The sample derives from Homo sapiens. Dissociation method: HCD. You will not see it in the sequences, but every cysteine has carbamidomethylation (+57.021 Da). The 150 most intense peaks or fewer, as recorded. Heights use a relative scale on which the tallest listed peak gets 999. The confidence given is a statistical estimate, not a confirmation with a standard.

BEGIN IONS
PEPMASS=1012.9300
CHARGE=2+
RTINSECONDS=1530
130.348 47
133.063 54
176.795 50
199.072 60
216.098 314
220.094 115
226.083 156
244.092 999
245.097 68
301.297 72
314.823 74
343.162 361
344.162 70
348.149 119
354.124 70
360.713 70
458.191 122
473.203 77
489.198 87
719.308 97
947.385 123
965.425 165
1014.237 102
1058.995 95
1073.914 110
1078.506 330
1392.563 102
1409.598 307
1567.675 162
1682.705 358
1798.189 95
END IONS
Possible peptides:
- NEVN(deam)GTSEDIKSEGDTQSN (confidence 99%)
Precursor mass error: +0.0 ppm; Matched intensity: 78%; Bonds covered: 9 of 18; Observed mass: 2023.845 Da; Order taken from the database: N1-E2, G5-T6, S7-D9, K11-T16
Fragment ions:
133.063 y1+
216.098 a2+
220.094 y2+
226.083 b2-H2O+
244.092 b2+
245.097 b2+ iso1
343.162 b3+
344.162 b3+ iso1
348.149 y3+
458.191 b4+
947.385 y18-NH3++
965.425 y9+
1078.506 y10+
1392.563 y13-NH3+
1409.598 y13+
1567.675 y15+
1682.705 y16+